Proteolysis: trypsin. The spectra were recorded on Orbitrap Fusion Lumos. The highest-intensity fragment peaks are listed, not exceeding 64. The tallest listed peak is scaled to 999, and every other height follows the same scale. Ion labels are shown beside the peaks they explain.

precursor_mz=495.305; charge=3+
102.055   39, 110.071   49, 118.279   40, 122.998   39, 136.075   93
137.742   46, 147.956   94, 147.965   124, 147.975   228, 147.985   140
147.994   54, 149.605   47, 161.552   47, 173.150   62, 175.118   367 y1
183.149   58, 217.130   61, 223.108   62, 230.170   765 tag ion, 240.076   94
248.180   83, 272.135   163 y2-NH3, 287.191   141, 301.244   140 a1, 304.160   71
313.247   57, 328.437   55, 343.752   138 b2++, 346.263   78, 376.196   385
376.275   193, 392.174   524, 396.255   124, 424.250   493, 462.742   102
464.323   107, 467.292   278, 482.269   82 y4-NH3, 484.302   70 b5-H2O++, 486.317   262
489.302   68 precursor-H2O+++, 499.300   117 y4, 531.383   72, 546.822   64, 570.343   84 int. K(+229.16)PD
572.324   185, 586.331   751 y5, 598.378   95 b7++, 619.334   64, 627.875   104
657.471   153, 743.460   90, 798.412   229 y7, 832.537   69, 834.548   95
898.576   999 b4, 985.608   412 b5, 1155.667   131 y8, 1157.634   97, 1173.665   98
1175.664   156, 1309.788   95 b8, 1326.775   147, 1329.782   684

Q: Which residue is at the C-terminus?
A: R (arginine).

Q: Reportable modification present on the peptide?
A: Yes, the following: a TMT 6/10/11-plex tag on the N-terminus and a TMT 6/10/11-plex tag on K2.

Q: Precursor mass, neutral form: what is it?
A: Applying (m/z − 1.00728) × 3 yields 1482.893 Da.

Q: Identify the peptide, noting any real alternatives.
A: (+229.16)-VK(+229.16)PDSPLNR
Chance of being right: 99%
Other candidates: none close

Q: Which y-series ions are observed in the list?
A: y1, y4, y5, y7 and y8.

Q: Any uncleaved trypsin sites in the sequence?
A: No missed sites.